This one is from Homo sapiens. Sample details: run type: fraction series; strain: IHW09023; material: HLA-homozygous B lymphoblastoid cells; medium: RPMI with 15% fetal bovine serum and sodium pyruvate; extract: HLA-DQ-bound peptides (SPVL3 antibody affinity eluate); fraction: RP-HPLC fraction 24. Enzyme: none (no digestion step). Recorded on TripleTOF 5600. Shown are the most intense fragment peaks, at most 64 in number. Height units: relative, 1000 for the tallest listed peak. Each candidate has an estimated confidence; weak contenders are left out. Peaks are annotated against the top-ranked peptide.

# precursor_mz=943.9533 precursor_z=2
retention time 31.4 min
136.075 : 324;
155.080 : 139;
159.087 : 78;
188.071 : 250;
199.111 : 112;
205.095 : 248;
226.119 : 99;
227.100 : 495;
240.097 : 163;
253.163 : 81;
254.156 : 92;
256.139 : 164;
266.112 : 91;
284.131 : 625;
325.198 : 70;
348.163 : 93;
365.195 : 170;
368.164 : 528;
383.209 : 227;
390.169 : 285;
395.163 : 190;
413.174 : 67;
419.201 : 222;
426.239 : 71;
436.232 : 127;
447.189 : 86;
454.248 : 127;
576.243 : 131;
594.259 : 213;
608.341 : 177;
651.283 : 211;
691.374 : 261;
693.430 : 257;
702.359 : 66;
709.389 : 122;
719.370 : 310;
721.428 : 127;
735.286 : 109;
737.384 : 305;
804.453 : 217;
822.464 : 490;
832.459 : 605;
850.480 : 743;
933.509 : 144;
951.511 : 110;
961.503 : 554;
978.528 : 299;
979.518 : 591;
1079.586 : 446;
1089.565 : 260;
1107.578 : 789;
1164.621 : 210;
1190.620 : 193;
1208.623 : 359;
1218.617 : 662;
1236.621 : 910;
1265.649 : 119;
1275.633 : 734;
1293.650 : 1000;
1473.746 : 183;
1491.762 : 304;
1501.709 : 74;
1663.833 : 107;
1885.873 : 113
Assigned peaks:
205.095,y1 +W
368.164,y2 +Y
594.259,y4 +PE
651.283,y5 +G
227.100,b2 +EP
383.209,b3 +R
454.248,b4 +A
737.384,b6 +PW
850.480,b7 +I
979.518,b8 +E
1107.578,b9 +Q
1236.621,b10 +E
1293.650,b11 +G
576.243,y4-H2O
365.195,b3-H2O
436.232,b4-H2O
719.370,b6-H2O
832.459,b7-H2O
961.503,b8-H2O
1089.565,b9-H2O
1218.617,b10-H2O
1275.633,b11-H2O
1501.709,b13-H2O
199.111,a2
709.389,a6
822.464,a7
951.511,a8
1079.586,a9
1208.623,a10
1265.649,a11
155.080,int(GP)
284.131,int(EGP)
325.198,int(PRA)
390.169,int(PEY)
413.174,int(EGPE)
447.189,int(GPEY)
608.341,int(PRAPW)
721.428,int(PRAPWI)
136.075,imm Y
Best candidate: EPRAPWIEQEGPEYW
Match probability: 99%
Close rivals: -
Calculated mass: 1885.8635 Da
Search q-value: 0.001